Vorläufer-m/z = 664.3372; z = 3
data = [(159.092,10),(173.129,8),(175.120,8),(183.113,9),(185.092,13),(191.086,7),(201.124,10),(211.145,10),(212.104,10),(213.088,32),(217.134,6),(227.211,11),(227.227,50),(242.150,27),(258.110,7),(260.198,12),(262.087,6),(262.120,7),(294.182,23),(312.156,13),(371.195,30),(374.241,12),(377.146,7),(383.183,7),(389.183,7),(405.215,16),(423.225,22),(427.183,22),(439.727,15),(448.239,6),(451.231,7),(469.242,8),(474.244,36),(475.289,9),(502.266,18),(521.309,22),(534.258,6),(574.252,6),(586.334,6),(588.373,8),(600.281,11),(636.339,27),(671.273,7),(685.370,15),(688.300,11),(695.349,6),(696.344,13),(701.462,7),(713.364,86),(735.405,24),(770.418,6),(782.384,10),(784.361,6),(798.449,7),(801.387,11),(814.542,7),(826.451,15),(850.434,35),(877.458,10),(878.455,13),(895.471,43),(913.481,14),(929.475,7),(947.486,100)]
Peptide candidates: {"IPFSGPNISMPDVDFNLK": 0.99}
PTMs: none
Calculated mass: 1989.9870 Da
Precursor mass error: +1.4 ppm
Backbone bonds with an ion: 12 of 17
Measured neutral mass: 1989.990 Da
Residues the ladder does not order: I1-P2, F3-G5, P6-N7, L17-K18
Annotated peaks:
173.129 int IS-CO
183.113 int IS-H2O
185.092 int PD-CO
201.124 int IS
211.145 b2
212.104 int PN
213.088 int PD
260.198 y2
262.120 int FN
312.156 int PDV
374.241 y3
377.146 int DFN
389.183 int PFSG
427.183 int PDVD
474.244 y8++
502.266 b5
521.309 y4
574.252 int PDVDF
600.281 int PFSGPN
636.339 y5
685.370 a7
688.300 int PDVDFN
695.349 b7-H2O
696.344 b7-NH3
713.364 b7
735.405 y6
798.449 a8
826.451 b8
850.434 y7
895.471 b9-H2O
913.481 b9
929.475 y8-H2O
947.486 y8

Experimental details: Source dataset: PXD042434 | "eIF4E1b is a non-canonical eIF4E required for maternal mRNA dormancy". The sample originates from Danio rerio. The digestion used trypsin. Fragmentation = HCD.